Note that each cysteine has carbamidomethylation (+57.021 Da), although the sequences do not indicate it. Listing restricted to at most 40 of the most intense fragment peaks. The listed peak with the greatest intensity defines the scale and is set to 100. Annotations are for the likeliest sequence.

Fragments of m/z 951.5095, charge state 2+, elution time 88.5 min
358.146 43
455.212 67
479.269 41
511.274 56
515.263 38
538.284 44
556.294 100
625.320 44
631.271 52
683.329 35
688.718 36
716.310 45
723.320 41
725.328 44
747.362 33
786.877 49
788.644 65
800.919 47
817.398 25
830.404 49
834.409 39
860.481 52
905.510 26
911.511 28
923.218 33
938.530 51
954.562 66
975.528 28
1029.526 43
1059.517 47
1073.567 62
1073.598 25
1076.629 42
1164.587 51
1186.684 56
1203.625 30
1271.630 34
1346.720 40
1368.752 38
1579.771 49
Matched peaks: y8-NH3++ 479.269 | b5-H2O 538.284 | b5 556.294 | y9 1073.598 | y10 1186.684 | y11 1346.720
Best match: VVDELCLVELTEEILK
Probability correct: 60%
Other possibilities: other (confidence 40%)
Precursor neutral mass: 1901.004 Da

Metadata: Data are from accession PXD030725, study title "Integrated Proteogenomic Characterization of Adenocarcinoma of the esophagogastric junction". The biological source of the sample is Homo sapiens. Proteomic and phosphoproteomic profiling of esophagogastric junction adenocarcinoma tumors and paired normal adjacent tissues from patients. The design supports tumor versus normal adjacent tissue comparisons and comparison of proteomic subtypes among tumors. The sample: material: esophagogastric junction tissue. Enzyme used for proteolysis: trypsin. What were the spectra measured on? autoflex.